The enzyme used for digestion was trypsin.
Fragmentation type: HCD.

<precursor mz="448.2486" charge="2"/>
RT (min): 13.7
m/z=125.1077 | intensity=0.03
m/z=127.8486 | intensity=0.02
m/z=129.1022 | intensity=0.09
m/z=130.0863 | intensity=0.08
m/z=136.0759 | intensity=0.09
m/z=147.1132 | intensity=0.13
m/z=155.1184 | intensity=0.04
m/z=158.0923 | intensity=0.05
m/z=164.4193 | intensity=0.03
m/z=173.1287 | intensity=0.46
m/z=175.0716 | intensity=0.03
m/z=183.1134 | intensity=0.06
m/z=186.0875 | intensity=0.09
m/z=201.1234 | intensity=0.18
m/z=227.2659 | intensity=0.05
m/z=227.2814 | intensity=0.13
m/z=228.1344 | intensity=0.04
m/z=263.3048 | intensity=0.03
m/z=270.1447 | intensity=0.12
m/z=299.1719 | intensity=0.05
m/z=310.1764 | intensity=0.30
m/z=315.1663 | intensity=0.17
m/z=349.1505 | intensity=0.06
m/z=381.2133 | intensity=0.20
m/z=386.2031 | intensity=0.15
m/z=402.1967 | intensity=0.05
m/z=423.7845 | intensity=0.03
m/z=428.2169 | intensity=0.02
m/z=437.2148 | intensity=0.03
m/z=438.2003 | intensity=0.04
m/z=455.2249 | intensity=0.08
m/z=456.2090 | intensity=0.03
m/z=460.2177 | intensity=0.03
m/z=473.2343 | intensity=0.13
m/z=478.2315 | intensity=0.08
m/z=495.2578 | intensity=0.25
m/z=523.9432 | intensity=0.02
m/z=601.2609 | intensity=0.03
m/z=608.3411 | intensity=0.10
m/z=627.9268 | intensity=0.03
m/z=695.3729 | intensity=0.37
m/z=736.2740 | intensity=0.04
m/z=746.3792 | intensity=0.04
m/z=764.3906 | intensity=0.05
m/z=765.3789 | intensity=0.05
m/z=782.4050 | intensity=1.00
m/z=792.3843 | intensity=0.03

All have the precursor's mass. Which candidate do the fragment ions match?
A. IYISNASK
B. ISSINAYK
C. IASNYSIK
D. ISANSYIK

ISSINAYK (B). Matched b and y ion counts: 3 for A, 8 for B, 3 for C and 6 for D.

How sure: confident
Identified fragments: {"129.10": "y1-H2O", "130.09": "y1-NH3", "136.08": "immonium Y", "147.11": "y1", "158.09": "internal-NA-CO", "173.13": "a2", "175.07": "internal-SS", "183.11": "b2-H2O", "186.09": "internal-NA", "201.12": "b2", "228.13": "internal-IN", "270.14": "b3-H2O", "299.17": "internal-INA", "310.18": "y2", "315.17": "internal-SIN", "349.15": "internal-NAY", "381.21": "y3", "386.20": "internal-SINA", "402.20": "internal-SSIN", "478.23": "y4-NH3", "495.26": "y4", "608.34": "y5", "695.37": "y6", "764.39": "y7-H2O", "765.38": "y7-NH3", "782.41": "y7"}